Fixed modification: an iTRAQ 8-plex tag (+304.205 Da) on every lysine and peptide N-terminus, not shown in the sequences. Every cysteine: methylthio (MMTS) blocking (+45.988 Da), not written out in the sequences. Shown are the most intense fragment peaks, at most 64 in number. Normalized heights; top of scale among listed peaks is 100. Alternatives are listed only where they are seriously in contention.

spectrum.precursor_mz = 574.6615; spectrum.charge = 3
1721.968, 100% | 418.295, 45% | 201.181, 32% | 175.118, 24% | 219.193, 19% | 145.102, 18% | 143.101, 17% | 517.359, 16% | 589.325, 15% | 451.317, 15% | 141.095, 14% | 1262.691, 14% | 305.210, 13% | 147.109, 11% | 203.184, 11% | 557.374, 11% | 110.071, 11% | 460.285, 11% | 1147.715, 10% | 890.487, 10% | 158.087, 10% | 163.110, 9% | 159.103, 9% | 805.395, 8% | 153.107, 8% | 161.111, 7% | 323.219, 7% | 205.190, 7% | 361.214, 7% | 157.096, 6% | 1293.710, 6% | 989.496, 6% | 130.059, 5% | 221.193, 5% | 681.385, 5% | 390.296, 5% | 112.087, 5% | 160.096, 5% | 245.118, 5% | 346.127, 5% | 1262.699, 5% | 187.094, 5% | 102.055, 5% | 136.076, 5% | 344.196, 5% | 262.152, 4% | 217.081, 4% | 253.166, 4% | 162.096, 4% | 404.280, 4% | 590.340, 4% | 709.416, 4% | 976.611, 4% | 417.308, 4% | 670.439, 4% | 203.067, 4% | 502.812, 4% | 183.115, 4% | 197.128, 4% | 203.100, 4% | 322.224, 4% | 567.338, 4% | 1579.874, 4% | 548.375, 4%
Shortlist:
#1 LRITESEEVVSR, confident
Chemical formula: C66[13C]7H128N21[15N]O25; Calculated mass: 1720.9626 Da; Precursor mass error: +0.0 ppm; Matched intensity: 44%; Bond coverage: 8 of 11; Species: Homo sapiens; Order not shown by the fragments: R2-E5
Fragment ions: E immonium 102.06, R-NH3 immonium 112.09, y1 175.12, y2 262.15, intact tag 305.21, y3-NH3 344.20, y3 361.21, a1 390.30, b1 418.30, y4 460.29, b6^2 502.81, b2-NH3 557.37, b7^2 567.34, y5 589.33, b9^2 681.39, y7 805.40, b8 1262.69, precursor 1721.97

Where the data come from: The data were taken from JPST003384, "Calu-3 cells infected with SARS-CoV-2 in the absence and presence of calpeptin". The specimen is from Homo sapiens. Recorded for this sample: strain: Calu-3; material: cells. The enzyme used for digestion was trypsin. The mass spectrometer used for acquisition was TripleTOF 5600.